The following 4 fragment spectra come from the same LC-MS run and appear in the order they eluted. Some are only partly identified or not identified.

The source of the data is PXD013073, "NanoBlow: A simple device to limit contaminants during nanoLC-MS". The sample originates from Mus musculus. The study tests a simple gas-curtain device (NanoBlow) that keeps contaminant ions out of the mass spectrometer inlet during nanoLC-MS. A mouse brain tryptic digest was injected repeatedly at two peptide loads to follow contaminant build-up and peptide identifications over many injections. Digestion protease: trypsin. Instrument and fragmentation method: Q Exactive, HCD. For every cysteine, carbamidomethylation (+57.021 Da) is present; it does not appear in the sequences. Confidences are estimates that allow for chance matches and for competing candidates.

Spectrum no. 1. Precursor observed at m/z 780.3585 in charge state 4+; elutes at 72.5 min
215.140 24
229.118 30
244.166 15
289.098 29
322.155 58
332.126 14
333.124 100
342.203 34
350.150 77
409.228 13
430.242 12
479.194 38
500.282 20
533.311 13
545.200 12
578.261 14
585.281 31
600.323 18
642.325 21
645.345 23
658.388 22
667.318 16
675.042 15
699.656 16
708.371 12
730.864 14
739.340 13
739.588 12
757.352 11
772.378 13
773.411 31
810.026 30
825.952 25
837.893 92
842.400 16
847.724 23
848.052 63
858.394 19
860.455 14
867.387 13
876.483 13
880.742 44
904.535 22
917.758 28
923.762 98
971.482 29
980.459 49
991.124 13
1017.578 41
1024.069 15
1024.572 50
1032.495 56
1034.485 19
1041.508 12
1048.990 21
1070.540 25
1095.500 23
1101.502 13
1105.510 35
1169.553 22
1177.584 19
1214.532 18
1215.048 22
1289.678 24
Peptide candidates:
- FW[Oxidation]EVISDEHGIDPTGSYHGDSDLQLER (confidence 90%)
Identified fragments: y5 (658.388), y6 +D (773.411), y7 +S (860.455), y9 +GD (1032.495), y10 +H (1169.553), y10(2+) (585.281), y15(2+) (837.893), y18(2+) +GID (980.459), y19(2+) +H (1048.990), y19(3+) (699.656), y22(2+) +SDE (1214.532), y22(3+) (810.026), y23(3+) +I (847.724), y24(3+) +V (880.742), y25(3+) +E (923.762), y26(3+) +W[Oxidation] (991.124), b2 +FW[Oxidation] (350.150), b3 +E (479.194), b4 +V (578.261), a2 (322.155), EV internal (229.118), W[Oxidation]E internal (332.126), EVI internal (342.203), y23(3+) iso1 (848.052)

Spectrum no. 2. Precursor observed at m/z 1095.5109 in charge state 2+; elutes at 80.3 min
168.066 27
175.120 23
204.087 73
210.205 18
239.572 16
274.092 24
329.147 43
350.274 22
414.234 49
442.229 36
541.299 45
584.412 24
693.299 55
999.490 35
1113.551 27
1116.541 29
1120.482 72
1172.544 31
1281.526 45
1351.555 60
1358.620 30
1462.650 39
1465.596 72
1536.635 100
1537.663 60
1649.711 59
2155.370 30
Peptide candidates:
- DVGGIVLANACGPCIGQW[Dioxidation]DR (confidence 35%)
Identified fragments: y1 +R (175.120), y5 (693.299), y9 (1120.482), y11 +AC (1351.555), y12 +N (1465.596), y13 +A (1536.635), y14 +L (1649.711), b4 (329.147), b5 +I (442.229), b6 +V (541.299), a5 (414.234)

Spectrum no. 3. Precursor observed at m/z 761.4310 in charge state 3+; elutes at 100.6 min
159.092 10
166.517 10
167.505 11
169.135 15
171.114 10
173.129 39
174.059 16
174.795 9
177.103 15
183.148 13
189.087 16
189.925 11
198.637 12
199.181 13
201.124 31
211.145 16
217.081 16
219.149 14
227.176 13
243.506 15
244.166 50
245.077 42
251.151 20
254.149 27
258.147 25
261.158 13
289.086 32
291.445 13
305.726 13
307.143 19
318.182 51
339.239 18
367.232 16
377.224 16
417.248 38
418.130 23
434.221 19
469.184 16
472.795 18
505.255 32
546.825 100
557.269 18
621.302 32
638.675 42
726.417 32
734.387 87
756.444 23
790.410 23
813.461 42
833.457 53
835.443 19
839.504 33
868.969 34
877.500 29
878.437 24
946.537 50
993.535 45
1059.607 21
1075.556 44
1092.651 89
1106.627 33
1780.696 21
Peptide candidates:
- DTPAVHIPPFIPGVISEHLIK picked at isotope +2 (confidence 90%)
Identified fragments: y6 (726.417), y7 +I (839.504), y10 +PGV (1092.651), y10(2+) (546.825), b2 +DT (217.081), b6 (621.302), b7 +I (734.387), b10 +PPF (1075.556), a2 (189.087), PGV internal (254.149)

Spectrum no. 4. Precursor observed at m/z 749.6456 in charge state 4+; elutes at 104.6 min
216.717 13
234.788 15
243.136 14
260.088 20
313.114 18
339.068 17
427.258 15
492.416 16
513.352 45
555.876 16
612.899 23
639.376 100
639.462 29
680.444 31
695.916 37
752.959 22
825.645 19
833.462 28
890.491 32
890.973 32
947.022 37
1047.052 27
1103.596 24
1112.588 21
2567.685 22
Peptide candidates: none found